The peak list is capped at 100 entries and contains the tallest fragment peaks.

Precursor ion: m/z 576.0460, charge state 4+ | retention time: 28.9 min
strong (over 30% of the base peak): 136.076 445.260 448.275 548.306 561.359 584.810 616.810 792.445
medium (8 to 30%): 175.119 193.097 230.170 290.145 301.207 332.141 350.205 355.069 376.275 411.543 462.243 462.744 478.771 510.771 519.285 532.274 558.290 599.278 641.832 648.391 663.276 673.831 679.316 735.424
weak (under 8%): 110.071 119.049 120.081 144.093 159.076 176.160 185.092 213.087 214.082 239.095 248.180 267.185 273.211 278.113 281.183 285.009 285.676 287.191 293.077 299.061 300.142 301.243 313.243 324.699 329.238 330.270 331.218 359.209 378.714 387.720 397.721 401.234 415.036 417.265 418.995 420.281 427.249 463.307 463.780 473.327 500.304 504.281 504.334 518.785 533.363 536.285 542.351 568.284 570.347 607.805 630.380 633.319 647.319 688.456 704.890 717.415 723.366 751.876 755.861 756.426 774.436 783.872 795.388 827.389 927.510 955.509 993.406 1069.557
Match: [+229.1629]-AFISSGYNPDK[+229.1629]PM[+15.9949]EDR
ID confidence: high
Other possibilities: none
PTMs: a TMT 6/10/11-plex tag on the N-terminus, a TMT 6/10/11-plex tag on K11 and oxidation on M13
Elemental formula: C95[13C]8H159N23[15N]2O32S
Intensity explained: 53%
Cleavages seen: 13 of 15
Residues whose order the peaks leave open: P12-E14
Labelled peaks: 120.081 F immonium, 136.076 Y immonium, 175.119 y1, 230.170 tag ion, 273.211 a1, 290.145 y2, 300.142 y5-CH4SO^2, 301.207 b1, 332.141 y5^2, 411.543 y8^3, 420.281 a2, 448.275 b2, 478.771 y6-CH4SO^2, 510.771 y6^2, 533.363 a3, 536.285 y7-CH4SO^2, 561.359 b3, 568.284 y7^2, 570.347 internal PDK[+229.1629], 584.810 y8-CH4SO^2, 599.278 y5-CH4SO, 607.805 y8-H2O^2, 616.810 y8^2, 630.380 b4-H2O, 641.832 y9-CH4SO^2, 648.391 b4, 663.276 y5, 673.831 y9^2, 717.415 b5-H2O, 735.424 b5, 751.876 y11-CH4SO^2, 774.436 b6-H2O, 783.872 y11^2, 792.445 b6, 795.388 y12-CH4SO^2, 827.389 y12^2, 927.510 a7, 955.509 b7, 1069.557 b8

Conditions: Species of origin: Oceanidesulfovibrio marinus. Recorded for this sample: run type: fraction series; strain: CS1; material: cells. Proteolytic enzyme: trypsin. The instrument was Q Exactive Plus, and the fragmentation method was HCD.